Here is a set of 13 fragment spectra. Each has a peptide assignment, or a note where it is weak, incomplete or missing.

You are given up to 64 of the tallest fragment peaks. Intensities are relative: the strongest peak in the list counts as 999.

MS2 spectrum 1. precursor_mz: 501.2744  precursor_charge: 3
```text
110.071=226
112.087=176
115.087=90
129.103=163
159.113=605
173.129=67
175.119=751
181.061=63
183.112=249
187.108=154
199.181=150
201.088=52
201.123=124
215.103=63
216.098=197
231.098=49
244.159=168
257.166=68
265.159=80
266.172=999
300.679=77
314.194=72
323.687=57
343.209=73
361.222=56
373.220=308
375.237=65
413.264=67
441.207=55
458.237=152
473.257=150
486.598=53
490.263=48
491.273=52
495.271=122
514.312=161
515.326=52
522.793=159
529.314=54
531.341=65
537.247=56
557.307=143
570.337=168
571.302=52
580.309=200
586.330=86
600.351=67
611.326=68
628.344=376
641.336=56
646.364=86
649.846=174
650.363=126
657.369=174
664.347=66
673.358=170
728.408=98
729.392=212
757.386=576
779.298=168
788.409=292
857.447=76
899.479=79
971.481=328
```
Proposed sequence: SVRDVAEVDTVRR
Probability: 0.99
Calculated mass: 1500.8009 Da
Source protein: Plectin (PLEC, Q15149)
Annotation: immonium R-17 112.087, a2 159.113, internal TV-28 173.129, y1 175.119, internal TV-18 183.112, b2 187.108, internal AE 201.088, internal TV 201.123, internal DV 215.103, y4-18^2+ 257.166, y4^2+ 266.172, y2-17 314.194, y5^2+ 323.687, b3 343.209, y6^2+ 373.220, y3-17 413.264, b4-17 441.207, b4 458.237, y8^2+ 473.257, prec-18^3+ 495.271, y4-17 514.312, y9^2+ 522.793, a5 529.314, y4 531.341, b5 557.307, y10-18^2+ 571.302, y10^2+ 580.309, a6 600.351, b6 628.344, y5 646.364, y11-17^2+ 649.846, b12^2+ 664.347, y6-17 728.408, a7 729.392, b7 757.386, y7-17 857.447, b9 971.481

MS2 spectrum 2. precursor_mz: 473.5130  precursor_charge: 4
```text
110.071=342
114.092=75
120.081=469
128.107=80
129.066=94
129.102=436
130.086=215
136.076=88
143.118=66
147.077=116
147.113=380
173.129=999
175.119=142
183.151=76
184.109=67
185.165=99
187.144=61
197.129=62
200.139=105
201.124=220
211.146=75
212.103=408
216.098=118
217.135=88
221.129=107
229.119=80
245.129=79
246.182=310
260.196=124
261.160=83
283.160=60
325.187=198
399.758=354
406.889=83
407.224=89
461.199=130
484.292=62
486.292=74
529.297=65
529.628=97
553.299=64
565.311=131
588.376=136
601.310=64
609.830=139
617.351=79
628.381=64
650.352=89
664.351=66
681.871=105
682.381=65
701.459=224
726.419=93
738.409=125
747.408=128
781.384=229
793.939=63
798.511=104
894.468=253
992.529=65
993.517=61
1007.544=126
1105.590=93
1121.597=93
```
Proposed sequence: LSSQIEKLEHEISHLK
Probability: 0.99
Calculated mass: 1890.0211 Da
Source protein: Nucleoprotein TPR (TPR, P12270)
Annotation: immonium H 110.071, y1-18 129.102, y1-17 130.086, y1 147.113, a2 173.129, b2 201.124, y2 260.196, y4 484.292, b5 529.297, y9^2+ 553.299, y10^2+ 617.351, y11^2+ 681.871, y6 726.419, y12^2+ 738.409, y13-17^2+ 793.939, y8 992.529, y9 1105.590

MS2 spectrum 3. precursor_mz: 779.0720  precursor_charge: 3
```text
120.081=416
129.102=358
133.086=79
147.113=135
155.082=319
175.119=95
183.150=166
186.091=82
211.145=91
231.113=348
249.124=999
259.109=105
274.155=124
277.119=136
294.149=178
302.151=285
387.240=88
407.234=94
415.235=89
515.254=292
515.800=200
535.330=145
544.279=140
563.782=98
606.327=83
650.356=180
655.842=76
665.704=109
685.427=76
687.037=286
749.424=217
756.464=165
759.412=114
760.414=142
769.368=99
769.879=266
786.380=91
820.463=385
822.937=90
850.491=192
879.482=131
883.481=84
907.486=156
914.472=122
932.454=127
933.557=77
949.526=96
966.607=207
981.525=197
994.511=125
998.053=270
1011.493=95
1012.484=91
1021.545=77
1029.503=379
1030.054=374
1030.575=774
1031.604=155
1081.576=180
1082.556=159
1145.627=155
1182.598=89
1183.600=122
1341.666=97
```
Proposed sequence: EFPGFLENQKDPLAVDKIM[Oxidation]K
Probability: 0.99
Calculated mass: 2334.1930 Da
Source protein: Protein S100-A10 (S100A10, P60903)
Annotation: immonium F 120.081, y1-18 129.102, y1 147.113, a2 249.124, b2-18 259.109, b2 277.119, y2 294.149, internal FPG 302.151, y3 407.234, internal PGFL 415.235, y9^2+ 515.800, y4 535.330, internal PGFLE 544.279, y5 650.356, y6-64 685.427, y18^3+ 687.037, y6 749.424, y7-64 756.464, y7 820.463, y14^2+ 822.937, y15^2+ 879.482, y17-64^2+ 949.526, y9-64 966.607, y17^2+ 981.525, y18-64^2+ 998.053, b18^2+ 1021.545, y18^2+ 1030.054, y10 1145.627

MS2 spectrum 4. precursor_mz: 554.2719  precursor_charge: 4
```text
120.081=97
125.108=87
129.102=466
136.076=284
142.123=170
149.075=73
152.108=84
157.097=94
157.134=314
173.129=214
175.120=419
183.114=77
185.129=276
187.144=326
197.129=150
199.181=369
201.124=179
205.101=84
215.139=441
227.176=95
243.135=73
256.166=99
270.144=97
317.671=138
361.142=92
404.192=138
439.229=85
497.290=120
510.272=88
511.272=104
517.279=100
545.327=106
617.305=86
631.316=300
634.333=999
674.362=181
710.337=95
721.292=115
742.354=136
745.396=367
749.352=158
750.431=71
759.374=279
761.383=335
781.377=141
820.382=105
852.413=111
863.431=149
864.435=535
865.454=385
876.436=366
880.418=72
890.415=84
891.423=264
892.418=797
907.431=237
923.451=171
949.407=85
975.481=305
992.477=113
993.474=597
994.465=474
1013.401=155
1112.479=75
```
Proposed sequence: ILSDM[Oxidation]RSQYEVMAEQNRK
Probability: 0.75
Other contenders: ILSDMRSQYEVM[Oxidation]AEQNRK (0.15)
Source protein: Keratin, type I cytoskeletal 19 (KRT19, P08727)
Annotation, assuming the first: y1-18 129.102, immonium Y 136.076, y2^2+ 152.108, a2 199.181, b2 227.176, y5 674.362, y6 745.396, y7 876.436, b15-18^2+ 890.415, y16^2+ 994.465

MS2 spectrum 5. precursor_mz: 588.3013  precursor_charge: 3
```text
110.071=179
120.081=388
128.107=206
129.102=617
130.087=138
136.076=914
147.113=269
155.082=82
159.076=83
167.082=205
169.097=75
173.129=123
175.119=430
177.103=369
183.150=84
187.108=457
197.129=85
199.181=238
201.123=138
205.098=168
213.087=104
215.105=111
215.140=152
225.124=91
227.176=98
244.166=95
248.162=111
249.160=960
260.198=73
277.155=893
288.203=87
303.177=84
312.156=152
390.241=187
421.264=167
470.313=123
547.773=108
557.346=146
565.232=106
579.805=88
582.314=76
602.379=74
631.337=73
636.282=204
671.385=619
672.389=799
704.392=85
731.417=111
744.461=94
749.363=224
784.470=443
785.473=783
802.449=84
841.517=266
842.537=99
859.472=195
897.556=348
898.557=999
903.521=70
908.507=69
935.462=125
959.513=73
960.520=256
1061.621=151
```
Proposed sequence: QMELDTAAAKVDELTK
Probability: 0.90
Calculated mass: 1761.8819 Da
Source protein: RelA-associated inhibitor (PPP1R13L, Q8WUF5)
Annotation: y1-18 129.102, y1-17 130.087, y1 147.113, y2 248.162, b11^2+ 579.805, y12^2+ 631.337, y6 704.392, b14-18^2+ 749.363, y8 903.521

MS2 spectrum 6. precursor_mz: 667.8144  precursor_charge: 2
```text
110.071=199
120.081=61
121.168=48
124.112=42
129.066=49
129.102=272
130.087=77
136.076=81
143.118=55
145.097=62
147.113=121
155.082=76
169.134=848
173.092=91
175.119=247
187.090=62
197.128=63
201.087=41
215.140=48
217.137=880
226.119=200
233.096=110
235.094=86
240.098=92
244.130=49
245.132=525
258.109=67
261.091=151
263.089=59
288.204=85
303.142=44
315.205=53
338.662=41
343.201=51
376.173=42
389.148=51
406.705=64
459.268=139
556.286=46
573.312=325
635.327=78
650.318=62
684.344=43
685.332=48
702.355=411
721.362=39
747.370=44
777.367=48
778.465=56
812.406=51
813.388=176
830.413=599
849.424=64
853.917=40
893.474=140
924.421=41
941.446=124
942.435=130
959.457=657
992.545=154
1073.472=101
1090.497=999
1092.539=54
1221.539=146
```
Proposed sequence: LMMEQENGNLR
Probability: 0.99
Calculated mass: 1333.6119 Da
Source protein: Collagen alpha-1(XVII) chain (COL17A1, Q9UMD9)
Annotation: y1 175.119, a2 217.137, internal ME-28 233.096, internal MM-28 235.094, internal EQ-18 240.098, b2 245.132, internal EQ 258.109, internal ME 261.091, internal MM 263.089, y2 288.204, b3 376.173, internal MEQ 389.148, y7-18^2+ 406.705, y4 459.268, y5-17 556.286, y5 573.312, y6-18 684.344, y6-17 685.332, y6 702.355, y7-18 812.406, y7-17 813.388, y7 830.413, y8-18 941.446, y8-17 942.435, y8 959.457, y9-17 1073.472, y9 1090.497, y10 1221.539

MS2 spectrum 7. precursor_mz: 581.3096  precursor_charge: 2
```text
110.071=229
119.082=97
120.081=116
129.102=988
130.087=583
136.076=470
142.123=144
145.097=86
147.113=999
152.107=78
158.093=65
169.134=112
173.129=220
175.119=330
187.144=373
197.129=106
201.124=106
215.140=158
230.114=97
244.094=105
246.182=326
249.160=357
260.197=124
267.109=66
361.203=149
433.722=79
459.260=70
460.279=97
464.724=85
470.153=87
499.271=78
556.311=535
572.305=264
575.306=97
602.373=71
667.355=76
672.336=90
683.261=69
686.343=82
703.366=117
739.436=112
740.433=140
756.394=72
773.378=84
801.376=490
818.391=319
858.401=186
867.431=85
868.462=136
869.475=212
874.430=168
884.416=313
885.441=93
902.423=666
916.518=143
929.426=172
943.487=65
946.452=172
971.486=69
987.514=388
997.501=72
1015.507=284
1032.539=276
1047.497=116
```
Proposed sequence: SLDREAETIK
Probability: 0.98
Calculated mass: 1160.6037 Da
Source protein: Desmocollin-2 (DSC2, Q02487)
Annotation: y1-18 129.102, y1-17 130.087, y1 147.113, a2 173.129, b2 201.124, y2 260.197, prec-18^2+ 572.305, b6 672.336, a7 773.378, b7 801.376, a8 874.430, b8-18 884.416, b8 902.423, y8-18 943.487, a9 987.514, b9-18 997.501, b9 1015.507

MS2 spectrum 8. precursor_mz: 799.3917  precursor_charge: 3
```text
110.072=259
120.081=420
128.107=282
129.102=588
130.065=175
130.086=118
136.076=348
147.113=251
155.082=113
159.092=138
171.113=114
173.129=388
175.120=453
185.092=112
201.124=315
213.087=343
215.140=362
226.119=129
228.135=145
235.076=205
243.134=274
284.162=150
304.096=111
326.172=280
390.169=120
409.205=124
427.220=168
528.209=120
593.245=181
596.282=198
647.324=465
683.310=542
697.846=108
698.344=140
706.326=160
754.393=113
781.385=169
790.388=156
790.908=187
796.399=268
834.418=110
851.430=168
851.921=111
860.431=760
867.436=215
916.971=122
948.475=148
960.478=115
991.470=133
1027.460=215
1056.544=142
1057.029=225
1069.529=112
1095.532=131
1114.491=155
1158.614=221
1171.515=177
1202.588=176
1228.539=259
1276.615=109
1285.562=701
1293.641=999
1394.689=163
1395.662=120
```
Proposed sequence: LEM[Oxidation]SSLPDLTPTFNKLC[Carbamidomethyl]GNSR
Probability: 0.99
Calculated mass: 2395.1512 Da
Source protein: Laminin subunit beta-3 (LAMB3, Q13751)
Annotation: immonium F 120.081, y1 175.120, a2 215.140, b2 243.134, b3-64 326.172, b3 390.169, y7-17^2+ 409.205, internal PDLT 427.220, y5 593.245, y11^2+ 647.324, y12^2+ 697.846, y12^2+ 13C 698.344, y6 706.326, y13^2+ 754.393, y7 834.418, y15-18^2+ 851.430, y15-17^2+ 851.921, y15^2+ 860.431, y16^2+ 916.971, y8 948.475, y17^2+ 960.478, y9 1095.532, y11-17 1276.615, y11 1293.641, y12 1394.689

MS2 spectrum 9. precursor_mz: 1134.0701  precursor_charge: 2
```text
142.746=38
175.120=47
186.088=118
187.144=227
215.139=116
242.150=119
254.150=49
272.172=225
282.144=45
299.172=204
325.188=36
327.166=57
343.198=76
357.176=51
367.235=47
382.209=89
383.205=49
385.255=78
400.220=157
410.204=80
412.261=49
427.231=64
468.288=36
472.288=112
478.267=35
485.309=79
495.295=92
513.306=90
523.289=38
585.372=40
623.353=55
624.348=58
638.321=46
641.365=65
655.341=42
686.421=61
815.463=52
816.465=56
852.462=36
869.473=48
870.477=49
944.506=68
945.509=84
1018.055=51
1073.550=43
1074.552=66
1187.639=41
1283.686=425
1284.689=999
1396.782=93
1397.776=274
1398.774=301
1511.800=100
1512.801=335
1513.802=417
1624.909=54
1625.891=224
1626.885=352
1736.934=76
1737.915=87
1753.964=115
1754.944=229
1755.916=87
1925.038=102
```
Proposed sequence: [Acetyl]-MDPQEMVVKNPYAHISIPR
Probability: 0.90
Calculated mass: 2266.1238 Da
Source protein: Cysteine-rich tail protein 1 (CYSRT1, A8MQ03)
Annotation: y1 175.120, y2 272.172, y3 385.255, y4 472.288, y5 585.372, y14 1624.909, y15-17 1736.934, y15 1753.964

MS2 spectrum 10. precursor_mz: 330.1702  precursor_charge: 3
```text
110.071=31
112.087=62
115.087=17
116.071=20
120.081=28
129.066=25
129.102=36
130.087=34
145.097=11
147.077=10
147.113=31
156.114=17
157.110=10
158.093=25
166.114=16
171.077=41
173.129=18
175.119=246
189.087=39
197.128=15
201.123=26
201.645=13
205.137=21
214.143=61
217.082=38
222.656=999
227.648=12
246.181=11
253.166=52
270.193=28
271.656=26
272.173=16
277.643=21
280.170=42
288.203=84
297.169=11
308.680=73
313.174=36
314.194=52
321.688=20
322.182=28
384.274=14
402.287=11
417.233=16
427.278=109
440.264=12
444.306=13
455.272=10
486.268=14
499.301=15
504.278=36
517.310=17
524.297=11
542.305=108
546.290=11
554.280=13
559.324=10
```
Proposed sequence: SSLFHQGGR
Probability: 0.80
Annotation: immonium H 110.071, immonium R-17 112.087, immonium F 120.081, a2 147.077, y1-18 157.110, y1-17 158.093, y1 175.119, y5^2+ 277.643, y5 554.280

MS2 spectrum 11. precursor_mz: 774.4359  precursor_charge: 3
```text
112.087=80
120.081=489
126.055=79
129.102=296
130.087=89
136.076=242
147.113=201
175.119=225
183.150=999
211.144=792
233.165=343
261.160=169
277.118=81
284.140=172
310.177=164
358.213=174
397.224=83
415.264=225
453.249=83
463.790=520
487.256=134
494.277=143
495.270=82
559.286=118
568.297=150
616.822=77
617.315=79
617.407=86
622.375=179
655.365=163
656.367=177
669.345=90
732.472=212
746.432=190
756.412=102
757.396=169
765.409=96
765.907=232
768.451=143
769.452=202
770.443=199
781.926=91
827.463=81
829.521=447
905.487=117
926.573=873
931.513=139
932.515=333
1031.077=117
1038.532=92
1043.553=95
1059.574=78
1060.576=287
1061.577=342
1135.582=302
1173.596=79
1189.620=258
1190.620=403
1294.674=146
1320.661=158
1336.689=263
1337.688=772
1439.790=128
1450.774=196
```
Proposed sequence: LFPPWIKPADTEPPPLLVYK
Probability: 0.90
Calculated mass: 2320.2871 Da
Source protein: Pre-mRNA-processing-splicing factor 8 (PRPF8, Q6P2Q9)
Annotation: immonium F 120.081, y1-18 129.102, y1-17 130.087, immonium Y 136.076, y1 147.113, a2 233.165, b2 261.160, y2 310.177, b3 358.213, internal PWI 397.224, y7^2+ 415.264, y8^2+ 463.790, internal PPWI 494.277, internal PPPLLV 617.407, internal PPWIK 622.375, y17^3+ 655.365, y6 732.472, y7 829.521, y8 926.573, y18^2+ 1031.077, y13 1439.790

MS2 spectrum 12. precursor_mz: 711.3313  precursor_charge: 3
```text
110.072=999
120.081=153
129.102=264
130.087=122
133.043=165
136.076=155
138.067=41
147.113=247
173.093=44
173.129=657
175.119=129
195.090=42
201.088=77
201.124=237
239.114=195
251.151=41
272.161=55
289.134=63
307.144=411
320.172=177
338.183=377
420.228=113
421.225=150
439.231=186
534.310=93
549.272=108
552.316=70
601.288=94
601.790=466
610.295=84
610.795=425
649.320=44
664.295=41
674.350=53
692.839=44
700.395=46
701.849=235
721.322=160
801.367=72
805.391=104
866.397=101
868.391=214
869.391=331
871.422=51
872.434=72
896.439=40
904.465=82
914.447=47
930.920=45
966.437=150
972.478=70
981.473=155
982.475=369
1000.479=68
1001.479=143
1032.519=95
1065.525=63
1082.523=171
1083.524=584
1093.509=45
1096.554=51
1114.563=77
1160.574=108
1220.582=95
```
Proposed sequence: SLAEMESSHQQVMEELQR
Probability: 0.99
Calculated mass: 2130.9674 Da
Source protein: TRIO and F-actin-binding protein (TRIOBP, Q9H2D6)
Annotation: immonium H 110.072, a2 173.129, y1 175.119, b2 201.124, b3 272.161, y10^2+ 649.320, b12^2+ 664.295, y5 674.350, y11^2+ 692.839, b13-17^2+ 721.322, y6 805.391, y14^2+ 866.397, y7 904.465, y15^2+ 930.920, y16^2+ 966.437, y8 1032.519, y9 1160.574

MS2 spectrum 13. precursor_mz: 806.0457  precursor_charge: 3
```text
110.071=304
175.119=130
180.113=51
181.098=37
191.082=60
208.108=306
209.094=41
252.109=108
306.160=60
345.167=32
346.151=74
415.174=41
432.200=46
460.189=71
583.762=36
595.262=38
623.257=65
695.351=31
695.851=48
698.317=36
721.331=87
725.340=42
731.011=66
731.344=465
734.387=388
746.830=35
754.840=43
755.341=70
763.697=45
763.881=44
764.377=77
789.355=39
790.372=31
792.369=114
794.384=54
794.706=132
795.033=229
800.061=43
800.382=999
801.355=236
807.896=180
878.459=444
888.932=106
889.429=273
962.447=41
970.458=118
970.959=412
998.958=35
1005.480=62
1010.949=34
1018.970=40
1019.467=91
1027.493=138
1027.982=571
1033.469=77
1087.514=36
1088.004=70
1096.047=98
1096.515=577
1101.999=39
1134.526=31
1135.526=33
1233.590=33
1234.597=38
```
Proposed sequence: QPHNYYSHRVENVASSSGPMR
Probability: 0.99
Calculated mass: 2415.1138 Da
Source protein: Laminin subunit beta-3 (LAMB3, Q13751)
Annotation: immonium H 110.071, y1 175.119, b2-18 208.108, b2-17 209.094, y2 306.160, b3-18 345.167, b3-17 346.151, internal HNY 415.174, b9-17^2+ 583.762, b5-17 623.257, y13^2+ 695.351, y13^2+ 13C 695.851, y7 721.331, y19^3+ 731.011, b12-17^2+ 754.840, b12-17^2+ 13C 755.341, y14^2+ 763.881, y14^2+ 13C 764.377, y8 792.369, y16^2+ 888.932, y17^2+ 970.458, b18-17^2+ 998.958, y10 1005.480, y18-17^2+ 1018.970, y18-17^2+ 13C 1019.467, y11 1134.526, y20-18^2+ 1135.526, y12 1233.590, y12 13C 1234.597

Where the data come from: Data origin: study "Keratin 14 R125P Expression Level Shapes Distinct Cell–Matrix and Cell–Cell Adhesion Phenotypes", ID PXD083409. The sample derives from Homo sapiens. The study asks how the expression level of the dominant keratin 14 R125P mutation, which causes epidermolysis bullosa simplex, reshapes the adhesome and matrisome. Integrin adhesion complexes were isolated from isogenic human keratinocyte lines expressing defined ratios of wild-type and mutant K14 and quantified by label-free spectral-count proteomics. The enzyme used for digestion was trypsin. The mass spectrometer used for acquisition was Q Exactive HF.